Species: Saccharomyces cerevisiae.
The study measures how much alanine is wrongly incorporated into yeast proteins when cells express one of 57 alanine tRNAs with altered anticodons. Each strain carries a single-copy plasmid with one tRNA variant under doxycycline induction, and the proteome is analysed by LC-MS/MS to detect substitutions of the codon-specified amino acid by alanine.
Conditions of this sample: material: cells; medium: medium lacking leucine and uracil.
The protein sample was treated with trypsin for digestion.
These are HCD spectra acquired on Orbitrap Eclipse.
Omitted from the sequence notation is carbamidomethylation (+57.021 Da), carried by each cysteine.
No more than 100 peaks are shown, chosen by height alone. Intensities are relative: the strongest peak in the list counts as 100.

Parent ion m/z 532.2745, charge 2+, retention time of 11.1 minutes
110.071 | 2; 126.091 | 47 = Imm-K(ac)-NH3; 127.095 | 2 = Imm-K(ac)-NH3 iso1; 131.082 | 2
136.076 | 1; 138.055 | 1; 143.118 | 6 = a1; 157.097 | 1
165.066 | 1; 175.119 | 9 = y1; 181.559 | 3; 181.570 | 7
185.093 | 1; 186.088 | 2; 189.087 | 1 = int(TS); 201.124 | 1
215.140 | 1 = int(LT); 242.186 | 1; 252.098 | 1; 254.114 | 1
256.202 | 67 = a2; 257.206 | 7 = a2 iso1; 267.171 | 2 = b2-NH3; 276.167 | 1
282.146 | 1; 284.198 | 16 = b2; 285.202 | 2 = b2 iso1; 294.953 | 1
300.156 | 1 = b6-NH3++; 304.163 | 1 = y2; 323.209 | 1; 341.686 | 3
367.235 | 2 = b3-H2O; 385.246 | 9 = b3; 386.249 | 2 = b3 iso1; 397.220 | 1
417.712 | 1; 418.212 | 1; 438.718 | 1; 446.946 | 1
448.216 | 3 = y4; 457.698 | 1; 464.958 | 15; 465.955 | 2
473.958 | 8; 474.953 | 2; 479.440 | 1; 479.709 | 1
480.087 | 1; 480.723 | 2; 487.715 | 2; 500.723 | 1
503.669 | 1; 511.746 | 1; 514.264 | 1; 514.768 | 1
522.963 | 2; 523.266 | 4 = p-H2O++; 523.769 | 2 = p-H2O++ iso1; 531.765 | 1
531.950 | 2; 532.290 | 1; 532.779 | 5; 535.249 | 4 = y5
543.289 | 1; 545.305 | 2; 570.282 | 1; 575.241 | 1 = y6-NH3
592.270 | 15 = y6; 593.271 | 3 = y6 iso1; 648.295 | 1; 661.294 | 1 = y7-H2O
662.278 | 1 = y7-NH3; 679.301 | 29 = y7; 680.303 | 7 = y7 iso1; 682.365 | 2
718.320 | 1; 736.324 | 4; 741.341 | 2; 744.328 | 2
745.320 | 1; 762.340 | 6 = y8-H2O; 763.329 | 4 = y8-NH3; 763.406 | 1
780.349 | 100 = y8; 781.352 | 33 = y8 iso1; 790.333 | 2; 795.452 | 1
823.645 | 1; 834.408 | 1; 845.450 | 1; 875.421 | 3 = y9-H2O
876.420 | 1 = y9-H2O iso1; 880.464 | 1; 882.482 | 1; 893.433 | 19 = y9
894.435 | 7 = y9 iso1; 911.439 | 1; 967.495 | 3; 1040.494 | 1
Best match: K[Acetyl]LTSGSGSER
Confidence: 99%
Formula: C42H74N14O18
Explained intensity: 78%
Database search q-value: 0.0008
Source protein: Cytosolic Fe-S cluster assembly factor NAR1 (NAR1, P23503)
Taxon: Saccharomyces cerevisiae
Measured neutral mass: 1062.534 Da
Order not shown by the fragments: G7-S8